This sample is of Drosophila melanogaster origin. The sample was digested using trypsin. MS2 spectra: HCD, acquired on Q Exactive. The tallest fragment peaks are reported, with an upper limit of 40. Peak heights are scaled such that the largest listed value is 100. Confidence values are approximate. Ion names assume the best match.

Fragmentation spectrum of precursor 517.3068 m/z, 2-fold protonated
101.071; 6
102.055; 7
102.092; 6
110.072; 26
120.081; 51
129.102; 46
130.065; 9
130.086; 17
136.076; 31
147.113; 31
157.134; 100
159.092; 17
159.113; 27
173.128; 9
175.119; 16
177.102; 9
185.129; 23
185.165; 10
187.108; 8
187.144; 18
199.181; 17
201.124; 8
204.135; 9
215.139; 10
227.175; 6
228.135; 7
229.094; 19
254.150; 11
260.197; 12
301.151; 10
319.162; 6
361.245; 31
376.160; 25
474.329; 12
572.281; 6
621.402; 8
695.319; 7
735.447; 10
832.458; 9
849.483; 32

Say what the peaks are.
| m/z | ion |
|---|---|
| 147.113 | y1 +K |
| 260.197 | y2 +L |
| 361.245 | y3 +T |
| 474.329 | y4 +I |
| 621.402 | y5 +F |
| 735.447 | y6 +N |
| 849.483 | y7 +N |
| 185.129 | b2 +AL |
| 129.102 | y1-H2O |
| 130.086 | y1-NH3 |
| 832.458 | y7-NH3 |
| 157.134 | a2 |
| 187.144 | int(IT-CO) |
| 215.139 | int(IT) |
| 228.135 | int(LN) |
| 229.094 | int(NN) |
| 376.160 | int(NNF) |
| 120.081 | imm(F) |

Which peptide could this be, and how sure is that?
ALNNFITLK
P(correct): 99%

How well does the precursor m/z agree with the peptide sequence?
That is an error of +2.2 ppm, since the calculated m/z is 517.3057.